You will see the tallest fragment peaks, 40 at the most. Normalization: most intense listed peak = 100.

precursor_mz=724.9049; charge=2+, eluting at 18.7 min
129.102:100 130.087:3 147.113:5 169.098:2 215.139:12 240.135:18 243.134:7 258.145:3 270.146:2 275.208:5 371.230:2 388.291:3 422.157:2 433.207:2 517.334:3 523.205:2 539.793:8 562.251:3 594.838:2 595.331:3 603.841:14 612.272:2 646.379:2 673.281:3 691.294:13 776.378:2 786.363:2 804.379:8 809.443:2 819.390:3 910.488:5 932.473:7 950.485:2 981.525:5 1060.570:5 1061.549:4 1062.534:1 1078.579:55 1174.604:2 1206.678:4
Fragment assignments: 147.11 is y1 +K; 275.21 is y2 +K; 388.29 is y3 +I; 517.33 is y4 +E; 646.38 is y5 +E; 809.44 is y6 +Y; 910.49 is y7 +T; 981.53 is y8 +A; 1078.58 is y9 +P; 539.79 is y9^2+; 1206.68 is y10 +K; 603.84 is y10^2+; 243.13 is b2 +LE; 371.23 is b3 +K; 932.47 is b8; 1174.60 is b10 +EI; 129.10 is y1-H2O; 130.09 is y1-NH3; 1060.57 is y9-H2O; 1061.55 is y9-NH3; 594.84 is y10-H2O^2+; 595.33 is y10-NH3^2+; 215.14 is a2; 169.10 is internal PA; 240.14 is internal EK-H2O; 258.15 is internal EK; 270.15 is internal PAT; 422.16 is internal YEE; 433.21 is internal PATY; 523.21 is internal TYEE; 562.25 is internal PATYE; 691.29 is internal PATYEE
Top hit: LEKPATYEEIKK
Confidence in the match: confident, 99%
Also possible: none
PTMs: none
Theoretical neutral mass: 1447.7922 Da
Precursor mass error: +2.1 ppm
Share of listed intensity explained: 93%
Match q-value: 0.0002
Precursor neutral mass: 1447.795 Da
Stretches of unproven order: L1-E2

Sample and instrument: Peptides were generated by digestion with trypsin. The mass spectrometer was Q Exactive.